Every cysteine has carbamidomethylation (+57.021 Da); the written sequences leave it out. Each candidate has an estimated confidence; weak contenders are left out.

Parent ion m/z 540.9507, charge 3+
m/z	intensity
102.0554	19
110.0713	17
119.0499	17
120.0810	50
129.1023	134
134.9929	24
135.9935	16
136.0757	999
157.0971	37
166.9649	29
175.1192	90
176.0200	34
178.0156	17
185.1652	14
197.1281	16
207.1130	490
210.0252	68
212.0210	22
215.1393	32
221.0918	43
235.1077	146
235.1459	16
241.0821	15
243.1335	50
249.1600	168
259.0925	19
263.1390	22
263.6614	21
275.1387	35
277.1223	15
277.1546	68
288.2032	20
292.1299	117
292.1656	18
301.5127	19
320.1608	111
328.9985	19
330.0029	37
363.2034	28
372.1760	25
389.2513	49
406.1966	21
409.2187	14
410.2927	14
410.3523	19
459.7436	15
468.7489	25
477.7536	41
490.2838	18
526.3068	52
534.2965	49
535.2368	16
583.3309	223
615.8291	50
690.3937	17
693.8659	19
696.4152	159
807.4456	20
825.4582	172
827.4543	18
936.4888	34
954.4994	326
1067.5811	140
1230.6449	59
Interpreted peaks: 175.12 is y1+, 288.20 is y2+, 389.25 is y3+, 526.31 is y4+, 263.66 is y4++, 583.33 is y5+, 292.17 is y5++, 696.42 is y6+, 825.46 is y7+, 954.50 is y8+, 477.75 is y8++, 1067.58 is y9+, 534.30 is y9++, 1230.64 is y10+, 615.83 is y10++, 693.87 is y12++, 235.11 is b2+, 292.13 is b3+, 807.45 is y7-H2O+, 936.49 is y8-H2O+, 468.75 is y8-H2O++, 207.11 is a2+, 129.10 is int(GV-CO), 157.10 is int(GV), 197.13 is int(TL-H2O), 215.14 is int(TL), 221.09 is int(YG), 235.15 is int(VY-CO), 241.08 is int(EE-H2O), 243.13 is int(LE), 249.16 is int(YL-CO), 259.09 is int(EE), 263.14 is int(VY), 277.15 is int(YL), 320.16 is int(YGV), 372.18 is int(LEE), 406.20 is int(YLE), 409.22 is int(LGHT), 535.24 is int(YLEE), 102.06 is immonium E, 110.07 is immonium H, 136.08 is immonium Y
Putative peptide: AYGVYLEELGHTLR
Confidence: very high
Mods: none
Mass error: -0.3 ppm
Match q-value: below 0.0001
Protein: Thioredoxin peroxidase (DPMN_052952, A0A9D4CM38)
Precursor neutral mass: 1619.830 Da

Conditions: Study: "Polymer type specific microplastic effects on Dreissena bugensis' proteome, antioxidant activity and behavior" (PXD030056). The biological material was derived from Dreissena rostriformis bugensis. The sample: material: digestive gland. Protein digestion was performed with trypsin. Acquired on Q Exactive HF-X.